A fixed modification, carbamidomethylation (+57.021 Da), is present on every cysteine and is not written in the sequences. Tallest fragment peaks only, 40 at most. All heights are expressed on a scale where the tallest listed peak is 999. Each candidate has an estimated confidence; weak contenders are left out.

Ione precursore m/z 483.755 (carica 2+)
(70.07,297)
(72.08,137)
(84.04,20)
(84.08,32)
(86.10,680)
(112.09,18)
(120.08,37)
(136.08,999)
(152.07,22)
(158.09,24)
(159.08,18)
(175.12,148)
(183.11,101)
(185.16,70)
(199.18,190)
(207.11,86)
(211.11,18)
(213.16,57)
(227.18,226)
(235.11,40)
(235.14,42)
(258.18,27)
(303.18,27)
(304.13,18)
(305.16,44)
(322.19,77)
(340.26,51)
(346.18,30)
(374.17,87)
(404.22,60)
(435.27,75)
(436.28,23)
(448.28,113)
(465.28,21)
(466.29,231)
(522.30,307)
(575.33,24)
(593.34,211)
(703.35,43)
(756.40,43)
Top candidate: [Gln->pyro-Glu]-QVYASLFR (99%)
Mods: cyclisation to pyroglutamate on the N-terminus
Calculated monoisotopic mass: 965.4971 Da
Bond coverage: 6 of 7
Source protein: Complex III subunit 9 (UQCR10, B5G1I4)
Residues: 6-13
Protein's organism: Taeniopygia guttata
Precursor neutral mass: 965.495 Da
Order not fixed by the main ion series: Q1-V2
Identified fragments: 72.08 [imm. V]; 84.04 [a1+]; 86.10 [imm. L/I]; 112.09 [imm. R-NH3]; 120.08 [imm. F]; 136.08 [imm. Y]; 158.09 [y1-NH3+]; 159.08 [int AS]; 175.12 [y1+]; 183.11 [a2+]; 207.11 [int YA-CO]; 211.11 [b2+]; 235.11 [int YA]; 305.16 [y2-NH3+]; 322.19 [y2+]; 346.18 [a3+]; 374.17 [b3+]; 435.27 [y3+]; 522.30 [y4+]; 575.33 [y5-H2O+]; 593.34 [y5+]; 756.40 [y6+]

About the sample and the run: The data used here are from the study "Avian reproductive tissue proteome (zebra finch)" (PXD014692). Sample origin: Taeniopygia guttata. Experimental condition: run type: fraction series; extract: RIPA buffer protein extract, SDS-PAGE in-gel tryptic digest. Protease: trypsin. Instrument: Q Exactive, HCD.